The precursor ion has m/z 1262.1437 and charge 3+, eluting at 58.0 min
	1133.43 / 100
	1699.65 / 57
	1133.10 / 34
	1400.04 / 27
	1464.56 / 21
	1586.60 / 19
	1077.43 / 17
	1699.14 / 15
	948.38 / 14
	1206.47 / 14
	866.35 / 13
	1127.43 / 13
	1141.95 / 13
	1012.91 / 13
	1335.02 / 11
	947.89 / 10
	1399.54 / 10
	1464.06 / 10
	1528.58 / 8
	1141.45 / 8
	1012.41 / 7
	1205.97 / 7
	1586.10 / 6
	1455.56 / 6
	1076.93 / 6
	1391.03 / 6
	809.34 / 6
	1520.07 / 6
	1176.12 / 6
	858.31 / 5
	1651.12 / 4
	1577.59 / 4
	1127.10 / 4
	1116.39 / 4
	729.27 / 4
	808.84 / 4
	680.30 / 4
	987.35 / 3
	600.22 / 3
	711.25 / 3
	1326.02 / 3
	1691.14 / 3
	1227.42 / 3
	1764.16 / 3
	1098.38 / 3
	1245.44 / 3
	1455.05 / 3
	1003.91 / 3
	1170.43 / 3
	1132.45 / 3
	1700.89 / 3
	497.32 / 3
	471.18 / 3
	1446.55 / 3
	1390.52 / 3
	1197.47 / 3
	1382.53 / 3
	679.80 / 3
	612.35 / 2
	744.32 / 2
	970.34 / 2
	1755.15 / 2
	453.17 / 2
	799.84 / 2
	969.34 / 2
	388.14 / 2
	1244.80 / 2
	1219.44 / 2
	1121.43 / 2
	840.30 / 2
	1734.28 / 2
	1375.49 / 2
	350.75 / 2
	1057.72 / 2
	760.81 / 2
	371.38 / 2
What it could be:
#1 EEEPEDEEEEEEEEEYDEEEEEEDDDRPPK (very strong)
Modified residues: none; Molecular formula: C151H214N34O80; Theoretical neutral mass: 3783.3722 Da; Intensity explained: 87%; Bond coverage: 19 of 29; Species: Homo sapiens
Peak annotations: b3+ (388.14) | int EPED (471.18) | y4+ (497.32) | int PEDEE (600.22) | y5+ (612.35) | y11++ (679.80) | y11++ isotope (680.30) | b6-H2O+ (711.25) | b6+ (729.27) | y12++ (744.32) | y13-H2O++ (799.84) | y13++ (808.84) | y13++ isotope (809.34) | b7-H2O+ (840.30) | b7+ (858.31) | y14++ (866.35) | y15++ (947.89) | y15++ isotope (948.38) | b8-H2O+ (969.34) | b8+ (987.35) | y16++ (1012.41) | y16++ isotope (1012.91) | y17++ (1076.93) | b9-H2O+ (1098.38) | b9+ (1116.39) | y18-H2O++ (1132.45) | y27+++ (1133.10) | y27+++ isotope (1133.43) | y18++ (1141.45) | y18++ isotope (1141.95) | y28+++ (1176.12) | y19++ (1205.97) | y19++ isotope (1206.47) | b10-H2O+ (1227.42) | b10+ (1245.44) | y21-H2O++ (1326.02) | y21++ (1335.02) | y22-H2O++ (1390.52) | y22-NH3++ (1391.03) | y22++ (1399.54) | y22++ isotope (1400.04) | y23-H2O++ (1455.05) | y23-NH3++ (1455.56) | y23++ (1464.06) | y23++ isotope (1464.56) | y24-NH3++ (1520.07) | y24++ (1528.58) | y25-NH3++ (1577.59) | y25++ (1586.10) | y25++ isotope (1586.60) | y27++ (1699.14) | y27++ isotope (1699.65) | y28-NH3++ (1755.15)

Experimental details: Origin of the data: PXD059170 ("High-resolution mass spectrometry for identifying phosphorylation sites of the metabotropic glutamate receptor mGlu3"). The material is from Homo sapiens. Experimental condition: strain: HEK293F; material: purified mGlu3-beta-arrestin1-scFv30 protein complex; genotype: co-expression of FLAG-mGlu3, beta-arrestin1-scFv30 and GRK2; medium: SMM293-TII expression medium; time: 48 h post-transfection; extract: Fe-NTA phosphopeptide enrichment of tryptic digest. Cleavage enzyme: trypsin. Instrument: Orbitrap Fusion (fragmentation by CID).